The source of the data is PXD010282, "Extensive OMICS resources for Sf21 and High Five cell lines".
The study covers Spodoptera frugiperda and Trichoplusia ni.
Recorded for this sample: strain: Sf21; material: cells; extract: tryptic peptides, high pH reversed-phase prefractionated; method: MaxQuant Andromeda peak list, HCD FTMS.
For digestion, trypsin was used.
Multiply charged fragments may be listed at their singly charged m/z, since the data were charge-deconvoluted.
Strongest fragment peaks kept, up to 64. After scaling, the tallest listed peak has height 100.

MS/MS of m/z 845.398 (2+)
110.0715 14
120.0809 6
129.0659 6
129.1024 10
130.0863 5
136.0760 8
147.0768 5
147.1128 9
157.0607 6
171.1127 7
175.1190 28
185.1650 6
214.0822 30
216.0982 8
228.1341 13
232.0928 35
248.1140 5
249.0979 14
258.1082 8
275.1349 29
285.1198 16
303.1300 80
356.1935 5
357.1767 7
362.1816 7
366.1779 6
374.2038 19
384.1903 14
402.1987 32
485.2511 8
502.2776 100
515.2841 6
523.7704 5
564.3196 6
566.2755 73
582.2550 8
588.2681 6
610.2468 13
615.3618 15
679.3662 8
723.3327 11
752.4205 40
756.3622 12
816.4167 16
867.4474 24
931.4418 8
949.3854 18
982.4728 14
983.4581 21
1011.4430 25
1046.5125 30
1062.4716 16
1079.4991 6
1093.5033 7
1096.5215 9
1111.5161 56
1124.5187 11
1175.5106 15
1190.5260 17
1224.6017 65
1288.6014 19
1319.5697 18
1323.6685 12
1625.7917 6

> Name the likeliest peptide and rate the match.
1. SSGAVIEDDHIPFM[+15.9949]R (confidence 99%)

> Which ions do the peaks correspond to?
{"immonium H": 110.0715, "immonium F": 120.0809, "a2+": 147.0768, "b2-H2O+": 157.0607, "y1+": 175.1190, "b3-H2O+": 214.0822, "int. SGA": 216.0982, "int. GAV": 228.1341, "b3+": 232.0928, "a4+": 275.1349, "b4-H2O+": 285.1198, "b4+": 303.1300, "int. DHI": 366.1779, "a5+": 374.2038, "b5-H2O+": 384.1903, "b5+": 402.1987, "y4-CH4SO+": 502.2776, "b6+": 515.2841, "y4+": 566.2755, "y9++": 588.2681, "y5-CH4SO+": 615.3618, "y5+": 679.3662, "y6-CH4SO+": 752.4205, "y6+": 816.4167, "y7-CH4SO+": 867.4474, "y7+": 931.4418, "y8-CH4SO+": 982.4728, "b10+": 1011.4430, "a11+": 1096.5215, "y9-CH4SO+": 1111.5161, "b11+": 1124.5187, "y9+": 1175.5106, "y10-CH4SO+": 1224.6017, "y10+": 1288.6014, "y11-CH4SO+": 1323.6685}